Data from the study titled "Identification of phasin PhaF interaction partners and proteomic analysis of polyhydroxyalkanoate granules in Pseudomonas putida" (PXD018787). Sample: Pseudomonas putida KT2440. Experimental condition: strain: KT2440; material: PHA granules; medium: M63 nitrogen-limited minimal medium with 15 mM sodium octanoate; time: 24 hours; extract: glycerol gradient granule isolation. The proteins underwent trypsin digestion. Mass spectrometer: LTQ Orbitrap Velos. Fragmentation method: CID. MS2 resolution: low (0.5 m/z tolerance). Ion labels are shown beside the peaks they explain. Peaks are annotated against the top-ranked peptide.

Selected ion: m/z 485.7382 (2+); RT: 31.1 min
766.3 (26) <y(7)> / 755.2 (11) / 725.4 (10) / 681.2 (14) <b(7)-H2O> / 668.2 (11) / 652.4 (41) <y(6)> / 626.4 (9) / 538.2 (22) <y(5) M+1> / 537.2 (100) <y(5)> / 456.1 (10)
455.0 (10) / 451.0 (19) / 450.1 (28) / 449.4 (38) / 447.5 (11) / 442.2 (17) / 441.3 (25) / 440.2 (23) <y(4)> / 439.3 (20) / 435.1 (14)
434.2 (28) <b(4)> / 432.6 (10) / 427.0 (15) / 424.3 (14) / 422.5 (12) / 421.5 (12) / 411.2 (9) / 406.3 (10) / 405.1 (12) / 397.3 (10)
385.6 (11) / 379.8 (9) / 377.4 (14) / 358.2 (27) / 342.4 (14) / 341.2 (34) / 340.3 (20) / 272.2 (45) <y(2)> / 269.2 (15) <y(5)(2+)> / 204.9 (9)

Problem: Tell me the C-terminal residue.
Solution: Arginine (R)

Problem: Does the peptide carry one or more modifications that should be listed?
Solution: Negative.

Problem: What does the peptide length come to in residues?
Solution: 9 residues in total.

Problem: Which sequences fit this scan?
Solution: GFNDPPAPR (99%)

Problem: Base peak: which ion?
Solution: The identity of the m/z 537.2 peak is y(5): the last 5 residues (PPAPR), charge 1+.

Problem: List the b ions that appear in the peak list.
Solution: b4.

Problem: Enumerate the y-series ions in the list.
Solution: y2, y4, y5, y6 and y7.

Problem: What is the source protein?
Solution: RND efflux transporter (PP_1517, Q88MQ3), residues 266 to 274.